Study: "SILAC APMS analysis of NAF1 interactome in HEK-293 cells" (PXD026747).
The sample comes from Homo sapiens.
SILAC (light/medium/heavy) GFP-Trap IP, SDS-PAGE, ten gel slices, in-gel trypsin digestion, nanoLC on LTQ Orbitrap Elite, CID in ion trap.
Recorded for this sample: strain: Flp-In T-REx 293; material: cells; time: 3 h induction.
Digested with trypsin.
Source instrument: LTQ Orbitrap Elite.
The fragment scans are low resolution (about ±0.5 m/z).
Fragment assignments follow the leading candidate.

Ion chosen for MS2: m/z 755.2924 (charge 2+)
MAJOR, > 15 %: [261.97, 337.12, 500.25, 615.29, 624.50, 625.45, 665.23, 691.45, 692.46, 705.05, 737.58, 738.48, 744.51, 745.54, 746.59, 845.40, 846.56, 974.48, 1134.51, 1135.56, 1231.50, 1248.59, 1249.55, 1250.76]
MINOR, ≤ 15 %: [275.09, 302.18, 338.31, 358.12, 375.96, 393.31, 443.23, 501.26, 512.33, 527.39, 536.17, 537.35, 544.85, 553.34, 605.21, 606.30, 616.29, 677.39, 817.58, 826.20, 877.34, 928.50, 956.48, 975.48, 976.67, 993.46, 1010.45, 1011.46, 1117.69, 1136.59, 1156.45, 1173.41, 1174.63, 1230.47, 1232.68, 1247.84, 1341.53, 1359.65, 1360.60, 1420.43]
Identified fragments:
y3 337.12
y4 500.25
y5 615.29
y6 744.51
y7 845.40
y8 974.48
y9 1134.51
y10 1248.59
y11++ 705.05
b2 261.97
b4 536.17
b5 665.23
b8 1010.45
b9 1173.41
y8-H2O 956.48
y10-NH3 1231.50
b3-H2O 358.12
b7-H2O 877.34
b9-NH3 1156.45
b11-H2O 1341.53
b10 or y10-H2O 1230.47
precursor-H2O++ 746.59
y4 isotope 501.26
b4 isotope 537.35
y5 isotope 616.29
y6 isotope 745.54
y7 isotope 846.56
y8 isotope 975.48
b8 isotope 1011.46
y9 isotope 1135.56
y10-NH3 isotope 1232.68
y10 isotope 1249.55
Top candidate: TC(cam)NC(cam)ETEDYGEK(+4)
Probability: 0.99
Runners-up: -
PTMs: carbamidomethylation on C2, carbamidomethylation on C4 and a SILAC label on K12
Formula: C58H84[2H]4N16O27S2
Mass error: +0.3 ppm
Intensity explained: 67%
Source protein: Heterogeneous nuclear ribonucleoprotein U (HNRNPU, Q00839)
Protein positions: 388-399
Protein's organism: Homo sapiens
Order not fixed by the main ion series: G10-K12